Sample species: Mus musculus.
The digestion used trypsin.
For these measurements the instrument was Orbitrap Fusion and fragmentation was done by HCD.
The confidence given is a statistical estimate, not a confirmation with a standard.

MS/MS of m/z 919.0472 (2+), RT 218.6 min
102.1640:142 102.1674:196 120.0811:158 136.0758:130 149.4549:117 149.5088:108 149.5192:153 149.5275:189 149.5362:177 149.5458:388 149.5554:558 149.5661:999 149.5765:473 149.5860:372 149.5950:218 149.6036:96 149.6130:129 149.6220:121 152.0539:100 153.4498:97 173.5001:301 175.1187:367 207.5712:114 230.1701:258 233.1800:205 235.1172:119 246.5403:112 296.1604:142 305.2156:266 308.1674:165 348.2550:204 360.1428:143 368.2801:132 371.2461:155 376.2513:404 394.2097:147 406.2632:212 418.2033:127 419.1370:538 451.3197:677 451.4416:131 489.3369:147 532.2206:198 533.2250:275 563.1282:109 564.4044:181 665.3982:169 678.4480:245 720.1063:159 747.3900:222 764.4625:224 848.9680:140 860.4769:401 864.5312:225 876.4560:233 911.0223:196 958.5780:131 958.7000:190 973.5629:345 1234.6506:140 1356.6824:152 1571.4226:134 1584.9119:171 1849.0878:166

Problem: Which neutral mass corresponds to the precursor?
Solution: 1836.080 Da. Working: subtract the proton mass 1.00728 from the m/z, then multiply by 2.

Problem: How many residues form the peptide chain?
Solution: 10 residues long.

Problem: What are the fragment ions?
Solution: y1 +K[TMTpro] = 451.3197 | y2 +I = 564.4044 | y3 +N = 678.4480 | y4 +W = 864.5312 | b1 +[TMTpro]-A = 376.2513 | b4 +QNE = 747.3900 | b5 +L = 860.4769 | b6 +I = 973.5629 | a1 = 348.2550 | tag ion = 305.2156

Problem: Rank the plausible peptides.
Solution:
- [TMTpro]-AQNELIWNIK[TMTpro] (99%)

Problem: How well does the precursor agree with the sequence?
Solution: Against the calculated m/z of 919.0450, the error is +2.4 ppm.

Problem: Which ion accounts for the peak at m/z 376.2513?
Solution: m/z 376.2513, ion b1, the first residue (A), charge 1+.

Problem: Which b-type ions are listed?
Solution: b1, b4, b5 and b6.